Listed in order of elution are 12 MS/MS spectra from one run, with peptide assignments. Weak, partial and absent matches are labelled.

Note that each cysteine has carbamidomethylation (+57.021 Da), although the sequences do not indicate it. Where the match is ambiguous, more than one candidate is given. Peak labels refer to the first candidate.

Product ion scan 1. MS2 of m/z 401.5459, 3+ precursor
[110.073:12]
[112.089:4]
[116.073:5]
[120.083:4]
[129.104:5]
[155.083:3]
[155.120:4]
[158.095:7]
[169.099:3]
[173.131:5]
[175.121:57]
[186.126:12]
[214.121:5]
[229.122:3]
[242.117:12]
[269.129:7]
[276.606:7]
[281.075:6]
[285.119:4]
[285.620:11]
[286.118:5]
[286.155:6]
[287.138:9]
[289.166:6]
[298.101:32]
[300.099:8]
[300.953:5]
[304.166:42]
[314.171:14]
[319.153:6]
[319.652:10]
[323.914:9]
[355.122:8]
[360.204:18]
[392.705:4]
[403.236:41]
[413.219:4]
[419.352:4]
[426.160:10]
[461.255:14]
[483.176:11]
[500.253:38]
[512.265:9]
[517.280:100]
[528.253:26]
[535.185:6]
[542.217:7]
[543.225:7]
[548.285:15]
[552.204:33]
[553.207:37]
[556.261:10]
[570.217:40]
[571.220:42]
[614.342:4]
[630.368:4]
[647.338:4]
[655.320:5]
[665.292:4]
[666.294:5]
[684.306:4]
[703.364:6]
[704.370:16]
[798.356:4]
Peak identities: y1 +R at 175.121, y2 +N at 289.166, y3 +A at 360.204, y4 +T at 461.255, y5 +S at 548.285, y7 +GV at 704.370, b5 at 556.261, b6 +V at 655.320, y1-NH3 at 158.095, b6-NH3^2 at 319.652, internal TAN-H2O at 269.129, internal TAN at 287.138, imm. H at 110.073, imm. R-NH3 at 112.089, imm. F at 120.083
Putative peptide: VFHN(deam)GVSTANR, more likely than not, 65% / VFHNGVSTANR via the M+1 peak, less likely, 25%
Organism: Carnobacterium divergens

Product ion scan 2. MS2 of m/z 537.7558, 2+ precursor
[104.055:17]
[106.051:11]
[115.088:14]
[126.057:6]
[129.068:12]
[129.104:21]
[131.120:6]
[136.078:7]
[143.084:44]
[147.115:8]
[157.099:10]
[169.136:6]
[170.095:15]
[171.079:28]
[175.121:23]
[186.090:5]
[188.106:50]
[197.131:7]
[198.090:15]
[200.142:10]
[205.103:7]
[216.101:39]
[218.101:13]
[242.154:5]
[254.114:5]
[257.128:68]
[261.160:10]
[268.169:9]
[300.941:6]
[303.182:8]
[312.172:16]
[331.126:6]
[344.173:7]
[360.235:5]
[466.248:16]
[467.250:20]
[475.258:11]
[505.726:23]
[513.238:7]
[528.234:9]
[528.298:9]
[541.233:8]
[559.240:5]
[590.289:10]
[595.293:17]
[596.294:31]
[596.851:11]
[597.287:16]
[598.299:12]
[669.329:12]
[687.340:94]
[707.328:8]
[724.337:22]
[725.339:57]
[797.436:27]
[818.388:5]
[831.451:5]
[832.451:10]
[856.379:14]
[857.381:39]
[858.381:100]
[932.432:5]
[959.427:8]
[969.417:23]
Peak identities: y1 +K at 147.115, y4 +DNV at 475.258, y5 +N(deam) at 590.289, y6 +P at 687.340, y6^2 at 344.173, y7 +M at 818.388, y8 +N at 932.432, b2 +AA at 143.084, b3 +N at 257.128, y1-H2O at 129.104, y6-H2O at 669.329, a2 at 115.088, internal PN(deam)DNV at 541.233, imm. M at 104.055
Putative peptide: AANMPN(deam)DNVK, almost certain, 98%
Modifications: deamidation on N6
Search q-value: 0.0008

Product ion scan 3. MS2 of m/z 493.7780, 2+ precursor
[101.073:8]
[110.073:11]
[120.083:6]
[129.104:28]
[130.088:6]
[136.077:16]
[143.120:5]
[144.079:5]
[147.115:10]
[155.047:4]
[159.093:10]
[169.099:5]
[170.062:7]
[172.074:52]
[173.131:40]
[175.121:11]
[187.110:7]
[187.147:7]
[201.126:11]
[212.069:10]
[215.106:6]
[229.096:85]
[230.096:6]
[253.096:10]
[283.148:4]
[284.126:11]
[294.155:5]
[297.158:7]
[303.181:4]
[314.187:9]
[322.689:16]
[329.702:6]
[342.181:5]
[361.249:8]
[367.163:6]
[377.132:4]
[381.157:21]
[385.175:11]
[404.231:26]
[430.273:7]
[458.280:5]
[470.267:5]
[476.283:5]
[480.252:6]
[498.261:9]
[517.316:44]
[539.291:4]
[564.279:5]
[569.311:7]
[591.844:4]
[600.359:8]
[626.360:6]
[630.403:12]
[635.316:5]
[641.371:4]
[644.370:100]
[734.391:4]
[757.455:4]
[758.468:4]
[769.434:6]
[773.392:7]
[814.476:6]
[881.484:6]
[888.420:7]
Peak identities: y1 +K at 147.115, y3 +TL at 361.249, y4 +D at 476.283, y6 +PA at 644.370, y6^2 at 322.689, y7 +I at 757.455, y8 +G at 814.476, b2 +NG at 172.074, b3 +G at 229.096, b4 +I at 342.181, y1-H2O at 129.104, y1-NH3 at 130.088, y6-H2O at 626.360, b2-NH3 at 155.047, b3-NH3 at 212.069, a2 at 144.079, a4 at 314.187, internal PA at 169.099, internal PAD at 284.126, internal PADT at 385.175, internal PADTL at 498.261
Putative peptide: NGGIPADTLK via the M+1 peak, almost certain, 99%
Modifications: none
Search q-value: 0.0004
Organism: Carnobacterium divergens

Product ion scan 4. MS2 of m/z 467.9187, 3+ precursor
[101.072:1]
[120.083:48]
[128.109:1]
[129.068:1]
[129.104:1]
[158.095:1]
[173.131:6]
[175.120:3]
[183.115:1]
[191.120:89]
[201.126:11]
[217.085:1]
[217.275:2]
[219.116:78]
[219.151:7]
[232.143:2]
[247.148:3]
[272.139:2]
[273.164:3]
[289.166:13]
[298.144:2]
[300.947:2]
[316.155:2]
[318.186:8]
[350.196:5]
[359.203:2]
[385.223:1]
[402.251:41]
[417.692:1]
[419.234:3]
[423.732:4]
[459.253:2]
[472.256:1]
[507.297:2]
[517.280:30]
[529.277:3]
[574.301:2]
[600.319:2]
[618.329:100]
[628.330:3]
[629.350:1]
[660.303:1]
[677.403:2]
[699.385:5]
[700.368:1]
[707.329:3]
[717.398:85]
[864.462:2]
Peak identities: y1 +R at 175.120, y4 +PEA at 472.256, y5 +G at 529.277, b6 at 660.303, y1-NH3 at 158.095
Putative peptide: DKGVEMIVGPEAR via the M+1 peak, more likely than not, 65%

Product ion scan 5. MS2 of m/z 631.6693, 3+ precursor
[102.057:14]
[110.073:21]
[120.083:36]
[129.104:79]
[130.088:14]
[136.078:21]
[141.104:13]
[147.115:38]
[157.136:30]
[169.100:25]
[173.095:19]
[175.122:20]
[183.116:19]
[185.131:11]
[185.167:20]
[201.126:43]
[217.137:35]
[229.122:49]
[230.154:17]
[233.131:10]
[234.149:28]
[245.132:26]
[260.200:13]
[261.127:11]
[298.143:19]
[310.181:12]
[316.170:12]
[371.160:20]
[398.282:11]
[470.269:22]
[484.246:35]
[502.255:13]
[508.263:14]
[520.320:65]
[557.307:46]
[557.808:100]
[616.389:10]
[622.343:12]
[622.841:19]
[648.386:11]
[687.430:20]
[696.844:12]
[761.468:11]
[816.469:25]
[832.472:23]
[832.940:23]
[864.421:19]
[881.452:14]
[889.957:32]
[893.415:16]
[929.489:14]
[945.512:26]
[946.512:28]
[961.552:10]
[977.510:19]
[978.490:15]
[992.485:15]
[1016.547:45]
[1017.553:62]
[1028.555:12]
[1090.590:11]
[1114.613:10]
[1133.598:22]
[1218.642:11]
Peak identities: y1 +K at 147.115, y2 +L at 260.200, y4 +PY at 520.320, y5 +Q at 648.386, y6 +I at 761.468, y8 +EA at 961.552, y9 +E at 1090.590, y10 +Q at 1218.642, y15^2 at 889.957, b2 +ID at 229.122, y1-H2O at 129.104, y1-NH3 at 130.088, b3-H2O at 298.143, a2 at 201.126, imm. E at 102.057, imm. Y at 136.078
Putative peptide: IDSETKQEEAIQPYLK via the M+1 peak, almost certain, 99%
Modifications: none
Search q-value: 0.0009
Organism: Carnobacterium divergens

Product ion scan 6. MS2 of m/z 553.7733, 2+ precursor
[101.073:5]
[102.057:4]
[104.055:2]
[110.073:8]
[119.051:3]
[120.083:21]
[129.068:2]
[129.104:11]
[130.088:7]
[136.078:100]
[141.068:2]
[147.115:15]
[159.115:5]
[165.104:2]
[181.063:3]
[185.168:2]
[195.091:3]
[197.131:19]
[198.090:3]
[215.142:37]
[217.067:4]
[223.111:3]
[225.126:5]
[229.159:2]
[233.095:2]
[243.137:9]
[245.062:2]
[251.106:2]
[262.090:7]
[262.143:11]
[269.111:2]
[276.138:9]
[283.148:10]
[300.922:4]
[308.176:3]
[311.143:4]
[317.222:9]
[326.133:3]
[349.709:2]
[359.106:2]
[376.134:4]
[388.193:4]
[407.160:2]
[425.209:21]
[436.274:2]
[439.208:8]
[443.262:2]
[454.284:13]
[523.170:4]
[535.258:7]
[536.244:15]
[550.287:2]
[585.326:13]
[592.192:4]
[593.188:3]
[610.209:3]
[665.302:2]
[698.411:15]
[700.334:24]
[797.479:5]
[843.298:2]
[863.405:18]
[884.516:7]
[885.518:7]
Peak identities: y1 +K at 147.115, y2 +D at 262.143, y3 +Y at 425.209, y5 +FQ at 700.334, y6 +Y at 863.405, b2 +EL at 243.137, y1-H2O at 129.104, y1-NH3 at 130.088, y4-NH3 at 536.244, b2-H2O at 225.126, b3-H2O at 388.193, b4-H2O at 535.258, a1 at 102.057, a2 at 215.142, internal FQ at 276.138, internal YF-CO at 283.148, internal YF at 311.143, internal QYD at 407.160, imm. Q at 101.073, imm. F at 120.083, imm. Y at 136.078
Putative peptide: ELYFQYDK via the M+1 peak, almost certain, 99%
Modifications: none
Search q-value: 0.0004

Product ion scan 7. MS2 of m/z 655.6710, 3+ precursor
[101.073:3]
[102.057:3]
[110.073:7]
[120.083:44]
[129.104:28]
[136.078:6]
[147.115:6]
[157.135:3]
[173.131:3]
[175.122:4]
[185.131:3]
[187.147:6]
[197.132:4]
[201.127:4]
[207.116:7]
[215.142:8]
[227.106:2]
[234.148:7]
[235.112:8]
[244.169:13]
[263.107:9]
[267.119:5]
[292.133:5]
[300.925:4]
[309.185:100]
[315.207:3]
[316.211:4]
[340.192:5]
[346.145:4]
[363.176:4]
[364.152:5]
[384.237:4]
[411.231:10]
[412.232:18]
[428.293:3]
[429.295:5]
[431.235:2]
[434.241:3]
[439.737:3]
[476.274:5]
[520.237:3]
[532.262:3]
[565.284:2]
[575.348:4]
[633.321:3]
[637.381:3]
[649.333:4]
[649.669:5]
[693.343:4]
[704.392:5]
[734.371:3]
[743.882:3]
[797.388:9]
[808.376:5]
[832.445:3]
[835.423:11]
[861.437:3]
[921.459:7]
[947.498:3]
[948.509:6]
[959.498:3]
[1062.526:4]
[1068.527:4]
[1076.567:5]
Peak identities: y1 +R at 175.122, y4 +TSA at 434.241, y5 +M at 565.284, y6 +Q at 693.343, y7 +D at 808.376, y8 +I at 921.459, y9 +F at 1068.527, y13^2 at 797.388, y14^2 +K at 861.437, b7-H2O^2 at 439.737, a1 at 102.057, a2 at 215.142, prec-H2O^3 at 649.333, imm. Q at 101.073, imm. H at 110.073, imm. F at 120.083, imm. Y at 136.078, prec-H2O^3 M+1 at 649.669
Putative peptide: ELKPYQHFIDQMTSAR via the M+1 peak, almost certain, 98%
Modifications: none
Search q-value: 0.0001
Organism: Carnobacterium divergens

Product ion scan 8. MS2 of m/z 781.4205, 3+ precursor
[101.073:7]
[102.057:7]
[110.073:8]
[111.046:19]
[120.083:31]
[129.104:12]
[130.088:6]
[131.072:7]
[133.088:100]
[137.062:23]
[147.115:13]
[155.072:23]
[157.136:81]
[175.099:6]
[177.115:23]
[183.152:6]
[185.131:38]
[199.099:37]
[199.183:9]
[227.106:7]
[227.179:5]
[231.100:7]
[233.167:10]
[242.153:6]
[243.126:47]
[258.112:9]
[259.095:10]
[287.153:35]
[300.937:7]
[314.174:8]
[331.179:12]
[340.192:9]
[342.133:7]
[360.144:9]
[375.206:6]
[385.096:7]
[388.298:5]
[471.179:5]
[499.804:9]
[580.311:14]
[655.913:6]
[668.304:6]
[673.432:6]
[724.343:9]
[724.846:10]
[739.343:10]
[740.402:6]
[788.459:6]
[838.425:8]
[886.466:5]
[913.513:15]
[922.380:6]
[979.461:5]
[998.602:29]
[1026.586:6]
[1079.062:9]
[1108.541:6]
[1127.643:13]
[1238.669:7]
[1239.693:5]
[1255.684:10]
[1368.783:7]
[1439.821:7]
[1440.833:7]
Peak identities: y1 +K at 147.115, y3 +IK at 388.298, y6 +VAD at 673.432, y7 +D at 788.459, y9 +PI at 998.602, y9^2 at 499.804, y10 +E at 1127.643, y12 +IQ at 1368.783, y13 +A at 1439.821, b2 +AI at 185.131, b3 +E at 314.174, y1-H2O at 129.104, y1-NH3 at 130.088, y11-NH3 at 1238.669, a2 at 157.136, internal EPI at 340.192, internal EET-H2O at 342.133, internal EET at 360.144, imm. Q at 101.073, imm. E at 102.057, y13 M+1 at 1440.833
Putative peptide: AIEETEEVAIQEPIDVADIKK via the M+2 peak, almost certain, 98%
Modifications: none
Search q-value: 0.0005
Organism: Carnobacterium divergens

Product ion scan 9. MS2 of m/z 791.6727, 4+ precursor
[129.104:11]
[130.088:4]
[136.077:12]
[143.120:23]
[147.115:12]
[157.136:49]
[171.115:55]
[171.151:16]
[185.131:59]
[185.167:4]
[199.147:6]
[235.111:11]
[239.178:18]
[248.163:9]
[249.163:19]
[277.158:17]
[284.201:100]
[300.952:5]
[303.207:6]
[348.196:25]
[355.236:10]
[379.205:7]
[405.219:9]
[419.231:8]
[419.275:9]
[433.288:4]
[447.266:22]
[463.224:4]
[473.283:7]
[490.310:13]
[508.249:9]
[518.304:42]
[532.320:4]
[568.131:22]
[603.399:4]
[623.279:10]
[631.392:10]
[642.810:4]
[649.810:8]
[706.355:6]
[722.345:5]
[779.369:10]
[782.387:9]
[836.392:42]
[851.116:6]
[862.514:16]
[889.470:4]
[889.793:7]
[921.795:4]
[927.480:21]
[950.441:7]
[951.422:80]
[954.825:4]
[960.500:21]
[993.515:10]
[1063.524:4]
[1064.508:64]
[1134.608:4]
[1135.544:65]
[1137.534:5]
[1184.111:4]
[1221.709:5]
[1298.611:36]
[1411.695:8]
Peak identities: y1 +K at 147.115, y3 +GV at 303.207, y8 at 862.514, y12 at 1221.709, y22^2 at 1184.111, y24^3 +AL at 851.116, y26^3 +ND at 927.480, y27^3 +V at 960.500, y28^3 +V at 993.515, b2 +AL at 185.131, b3 +V at 284.201, y1-H2O at 129.104, y1-NH3 at 130.088, a2 at 157.136, imm. Y at 136.077
Putative peptide: ALVVNDALDNHFYAVNNASSGKPSYLVGVK via the M+1 peak, more likely than not, 80%

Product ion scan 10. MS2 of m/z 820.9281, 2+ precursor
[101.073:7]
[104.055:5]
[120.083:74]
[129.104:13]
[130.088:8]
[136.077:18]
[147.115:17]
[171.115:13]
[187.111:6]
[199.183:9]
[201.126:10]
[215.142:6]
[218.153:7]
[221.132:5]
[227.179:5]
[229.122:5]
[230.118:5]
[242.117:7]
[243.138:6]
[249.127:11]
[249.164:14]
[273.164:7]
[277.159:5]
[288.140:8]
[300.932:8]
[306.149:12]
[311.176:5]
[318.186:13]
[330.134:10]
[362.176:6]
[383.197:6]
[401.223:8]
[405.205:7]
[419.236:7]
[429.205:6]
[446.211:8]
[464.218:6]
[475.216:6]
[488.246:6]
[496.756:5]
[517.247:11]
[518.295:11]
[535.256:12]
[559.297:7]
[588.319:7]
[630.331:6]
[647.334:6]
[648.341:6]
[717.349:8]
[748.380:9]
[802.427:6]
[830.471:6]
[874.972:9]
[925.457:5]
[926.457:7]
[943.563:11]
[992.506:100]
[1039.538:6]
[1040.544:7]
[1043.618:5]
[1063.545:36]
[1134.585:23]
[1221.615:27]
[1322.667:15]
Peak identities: y1 +K at 147.115, y3 +EE at 405.205, y5 +EL at 647.334, y6 +T at 748.380, y8 +PF at 992.506, y8^2 at 496.756, y9 +A at 1063.545, y10 +A at 1134.585, y11 +S at 1221.615, y12 +T at 1322.667, b2 +IG at 171.115, b3 +F at 318.186, b4 +T at 419.236, b7 +SAA at 648.341, y1-H2O at 129.104, y1-NH3 at 130.088, y8-NH3^2 at 488.246, b4-H2O at 401.223, b6-H2O at 559.297, b7-H2O at 630.331, internal EL-CO at 215.142, internal FT-CO at 221.132, internal SAA at 230.118, internal EL at 243.138, internal FT at 249.127, internal GFT-H2O at 288.140, internal GFT at 306.149, imm. F at 120.083
Putative peptide: IGFTSAAPFTELEEK via the M+1 peak, almost certain, 99%
Modifications: none
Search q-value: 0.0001
Organism: Carnobacterium divergens

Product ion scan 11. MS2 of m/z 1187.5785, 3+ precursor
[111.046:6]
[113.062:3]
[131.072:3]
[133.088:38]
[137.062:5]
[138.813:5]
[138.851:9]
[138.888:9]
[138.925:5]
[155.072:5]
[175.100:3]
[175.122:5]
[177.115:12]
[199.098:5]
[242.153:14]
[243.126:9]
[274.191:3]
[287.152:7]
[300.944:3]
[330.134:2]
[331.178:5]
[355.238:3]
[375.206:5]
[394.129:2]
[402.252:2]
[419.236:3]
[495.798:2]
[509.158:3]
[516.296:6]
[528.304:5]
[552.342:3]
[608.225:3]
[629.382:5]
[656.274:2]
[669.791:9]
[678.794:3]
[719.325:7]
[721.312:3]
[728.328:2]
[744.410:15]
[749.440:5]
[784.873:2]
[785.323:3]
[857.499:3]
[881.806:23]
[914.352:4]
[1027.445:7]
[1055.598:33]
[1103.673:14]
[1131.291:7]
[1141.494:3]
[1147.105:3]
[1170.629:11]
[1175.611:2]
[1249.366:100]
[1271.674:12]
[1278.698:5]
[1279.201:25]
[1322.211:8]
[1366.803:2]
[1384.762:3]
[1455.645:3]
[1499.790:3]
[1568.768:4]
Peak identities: y1 +R at 175.122, y2 +V at 274.191, y3 +Q at 402.252, y4 +N at 516.296, y5 +I at 629.382, y6 +D at 744.410, y7 +I at 857.499, y9 +PT at 1055.598, y9^2 at 528.304, y10 +D at 1170.629, y11 +T at 1271.674, y12 +L at 1384.762, y13 +D at 1499.790, b5 at 656.274, b6 +E at 785.323, b8 +EI at 1027.445, b9 +N at 1141.494, b12^2 +GGT at 678.794, b13 +V at 1455.645, b13^2 at 728.328, b14^2 +I at 784.873, b12-H2O^2 at 669.791, b13-H2O^2 at 719.325, internal VDD at 330.134, internal DDY at 394.129, internal DDYD at 509.158
Putative peptide: CMNHLEEINGGTVIVDDYDLTDPTIDINQVR via the M+1 peak, almost certain, 99%
Modifications: only the fixed ones
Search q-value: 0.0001

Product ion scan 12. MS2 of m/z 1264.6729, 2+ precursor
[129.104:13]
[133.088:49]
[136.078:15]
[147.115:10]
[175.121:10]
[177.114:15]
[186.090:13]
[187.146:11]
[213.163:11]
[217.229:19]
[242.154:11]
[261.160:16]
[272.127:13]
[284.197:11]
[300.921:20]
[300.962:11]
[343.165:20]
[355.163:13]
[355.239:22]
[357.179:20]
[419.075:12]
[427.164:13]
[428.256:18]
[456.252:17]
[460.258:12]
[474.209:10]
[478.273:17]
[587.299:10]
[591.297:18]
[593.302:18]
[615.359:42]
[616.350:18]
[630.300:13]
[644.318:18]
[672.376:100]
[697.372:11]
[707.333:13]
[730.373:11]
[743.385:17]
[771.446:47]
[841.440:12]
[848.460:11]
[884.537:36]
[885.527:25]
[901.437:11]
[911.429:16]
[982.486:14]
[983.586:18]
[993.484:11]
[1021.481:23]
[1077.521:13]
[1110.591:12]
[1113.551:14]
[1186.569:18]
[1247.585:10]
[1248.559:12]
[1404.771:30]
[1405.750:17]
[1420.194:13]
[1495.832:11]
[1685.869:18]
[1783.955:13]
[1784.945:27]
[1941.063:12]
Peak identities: y1 +K at 147.115, y2 +N at 261.160, y6 at 615.359, y7 +G at 672.376, y8 +V at 771.446, y9 +I at 884.537, y10 +V at 983.586, y16 at 1685.869, y17 +V at 1784.945, y19 +GV at 1941.063, b4 at 357.179, b5 +V at 456.252, b6 +M at 587.299, b7 +G at 644.318, b8 +V at 743.385, y1-H2O at 129.104, a5 at 428.256, internal DGV at 272.127
Putative peptide: AIDGVMGVVEDDTLQ(deam)VIVGPGTVNK via the M+1 peak, highly likely, 90%
Modifications: deamidation on Q15

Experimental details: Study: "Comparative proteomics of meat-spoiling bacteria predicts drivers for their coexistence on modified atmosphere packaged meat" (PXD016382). Sample details: material: bacterial cells; medium: meat simulation medium; time: exponential growth phase. The protease used was trypsin. Precursors were fragmented using HCD; instrument: Q Exactive HF-X.